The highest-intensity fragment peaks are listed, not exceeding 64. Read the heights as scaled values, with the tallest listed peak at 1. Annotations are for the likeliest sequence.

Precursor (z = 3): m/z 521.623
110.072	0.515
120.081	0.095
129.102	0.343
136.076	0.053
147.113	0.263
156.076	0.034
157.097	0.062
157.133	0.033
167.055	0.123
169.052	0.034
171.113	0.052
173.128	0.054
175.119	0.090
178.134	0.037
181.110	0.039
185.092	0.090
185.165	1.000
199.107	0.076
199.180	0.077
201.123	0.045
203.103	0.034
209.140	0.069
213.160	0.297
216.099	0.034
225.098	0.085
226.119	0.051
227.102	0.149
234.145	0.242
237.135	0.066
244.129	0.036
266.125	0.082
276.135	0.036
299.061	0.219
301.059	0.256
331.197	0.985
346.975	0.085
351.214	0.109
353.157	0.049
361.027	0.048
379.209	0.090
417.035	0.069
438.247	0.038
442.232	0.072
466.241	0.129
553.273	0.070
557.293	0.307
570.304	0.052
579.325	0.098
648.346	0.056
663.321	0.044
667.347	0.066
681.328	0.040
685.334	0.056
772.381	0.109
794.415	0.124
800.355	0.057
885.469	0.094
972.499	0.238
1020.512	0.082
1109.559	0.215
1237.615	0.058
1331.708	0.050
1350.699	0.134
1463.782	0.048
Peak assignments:
* 147.113 = y1
* 234.145 = y2
* 331.197 = y3
* 557.293 = y5
* 772.381 = y7
* 885.469 = y8
* 972.499 = y9
* 1109.559 = y10
* 1237.615 = y12
* 1350.699 = y13
* 1463.782 = y14
* 213.160 = b2
* 129.102 = y1-18
* 157.097 = y3-18^2
* 442.232 = y4-18
* 667.347 = y6-18
* 185.165 = a2
* 171.113 = internal LG
* 173.128 = internal SL-28
* 185.092 = internal PS
* 199.107 = internal PE-28
* 201.123 = internal SL
* 216.099 = internal SQ
* 225.098 = internal HS
* 226.119 = internal QP
* 227.102 = internal PE
* 266.125 = internal GAH
* 353.157 = internal GAHS
* 379.209 = internal LGAH
* 110.072 = H immonium
First choice: VLLGAHSLSQPEPSK - 99%
Modified residues: none
Formula: C69H115N19O22
Calculated monoisotopic mass: 1561.8464 Da
Matched intensity: 70%
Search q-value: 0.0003

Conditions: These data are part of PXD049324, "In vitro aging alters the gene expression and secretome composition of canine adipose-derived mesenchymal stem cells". The biological source of the sample is Canis lupus familiaris. Sample details: strain: adipose-derived mesenchymal stem cells; material: secretome (conditioned culture medium); health: healthy donor; medium: serum-free DMEM low glucose, 48 h; extract: TCA/deoxycholate protein precipitation, trypsin digest. The protease here was trypsin. Recorded on Q Exactive Plus.